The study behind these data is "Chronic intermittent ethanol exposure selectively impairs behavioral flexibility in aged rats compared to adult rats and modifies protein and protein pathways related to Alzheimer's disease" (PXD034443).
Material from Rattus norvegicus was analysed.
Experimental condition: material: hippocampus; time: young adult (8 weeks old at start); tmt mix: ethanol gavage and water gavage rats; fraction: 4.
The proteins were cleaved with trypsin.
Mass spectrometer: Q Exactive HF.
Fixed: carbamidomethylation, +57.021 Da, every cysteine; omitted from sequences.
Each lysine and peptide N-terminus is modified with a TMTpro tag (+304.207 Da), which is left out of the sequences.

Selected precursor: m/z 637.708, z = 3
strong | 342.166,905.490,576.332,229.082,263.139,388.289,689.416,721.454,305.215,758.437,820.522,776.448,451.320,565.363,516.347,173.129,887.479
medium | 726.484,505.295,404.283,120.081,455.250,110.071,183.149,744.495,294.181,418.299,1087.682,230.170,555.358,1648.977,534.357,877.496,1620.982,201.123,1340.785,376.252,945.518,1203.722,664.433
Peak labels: [(120.081, "imm F"), (263.139, "y2"), (305.215, "cleaved tag"), (376.252, "b1"), (505.295, "b2"), (576.332, "b3"), (689.416, "b4"), (744.495, "int PLTK"), (758.437, "b5-H2O"), (776.448, "b5"), (877.496, "a6"), (887.479, "b6-H2O"), (905.490, "b6"), (1620.982, "a10"), (1648.977, "b10")]
Likeliest peptide: AEALSEPLTKPF
Conf.: secure
Elemental formula: C76[13C]14H145N15[15N]4O25
Theoretical neutral mass: 1910.1010 Da
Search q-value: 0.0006
Protein: Calpain-7 (Capn7, Q499T5)